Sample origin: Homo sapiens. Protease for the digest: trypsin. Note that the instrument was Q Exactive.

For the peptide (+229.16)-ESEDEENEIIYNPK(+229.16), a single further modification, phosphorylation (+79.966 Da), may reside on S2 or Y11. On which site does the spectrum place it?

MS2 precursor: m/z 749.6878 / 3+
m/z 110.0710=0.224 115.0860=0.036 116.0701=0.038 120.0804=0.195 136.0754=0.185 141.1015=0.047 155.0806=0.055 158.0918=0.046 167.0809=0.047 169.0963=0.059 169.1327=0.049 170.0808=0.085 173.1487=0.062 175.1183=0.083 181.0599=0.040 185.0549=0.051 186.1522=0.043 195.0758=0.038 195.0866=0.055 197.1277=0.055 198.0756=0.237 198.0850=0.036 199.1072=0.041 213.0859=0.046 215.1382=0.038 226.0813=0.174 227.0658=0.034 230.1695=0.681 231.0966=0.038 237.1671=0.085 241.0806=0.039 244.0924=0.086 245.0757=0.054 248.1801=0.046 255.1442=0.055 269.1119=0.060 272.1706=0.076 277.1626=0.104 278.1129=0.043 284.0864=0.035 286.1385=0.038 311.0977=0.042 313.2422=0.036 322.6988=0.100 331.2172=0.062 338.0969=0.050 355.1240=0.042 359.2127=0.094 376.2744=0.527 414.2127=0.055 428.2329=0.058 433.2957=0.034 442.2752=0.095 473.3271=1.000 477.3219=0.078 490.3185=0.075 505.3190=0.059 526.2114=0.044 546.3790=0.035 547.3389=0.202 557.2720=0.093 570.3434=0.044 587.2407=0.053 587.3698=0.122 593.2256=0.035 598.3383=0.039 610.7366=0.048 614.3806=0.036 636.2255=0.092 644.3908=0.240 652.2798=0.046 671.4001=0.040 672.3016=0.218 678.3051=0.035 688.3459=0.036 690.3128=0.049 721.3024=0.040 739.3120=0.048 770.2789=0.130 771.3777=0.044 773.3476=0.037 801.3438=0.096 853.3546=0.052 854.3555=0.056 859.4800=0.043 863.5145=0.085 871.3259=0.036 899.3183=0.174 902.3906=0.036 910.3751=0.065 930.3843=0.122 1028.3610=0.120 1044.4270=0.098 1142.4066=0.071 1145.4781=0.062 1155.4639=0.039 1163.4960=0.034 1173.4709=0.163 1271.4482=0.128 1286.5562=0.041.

The observation of b4 at 770.2789, b5 at 899.3183 and b8 at 1271.4482 is consistent with S2 and inconsistent with Y11. It is on S2, making the peptide (+229.16)-ES(+79.97)EDEENEIIYNPK(+229.16).

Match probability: 0.99
Ion assignments:
y1 +K(+229.16): 376.27
y2 +P: 473.33
y2++: 237.17
y3 +N: 587.37
y5 +IY: 863.51
b1 +(+229.16)-E: 359.21
b2 +S(+79.97): 526.21
b4 +ED: 770.28
b5 +E: 899.32
b6 +E: 1028.36
b7 +N: 1142.41
b8 +E: 1271.45
y3-NH3: 570.34
b2-H3PO4: 428.23
b3-H3PO4: 557.27
b4-H3PO4: 672.30
b5-H3PO4: 801.34
b6-H3PO4: 930.38
b7-H3PO4: 1044.43
b8-H3PO4: 1173.47
b9-H3PO4: 1286.56
a1: 331.22
a5: 871.33
int EN-H2O: 226.08
int ED-H2O: 227.07
int EN: 244.09
int ED: 245.08
int YN: 278.11
Imm-Y: 136.08
intact tag: 230.17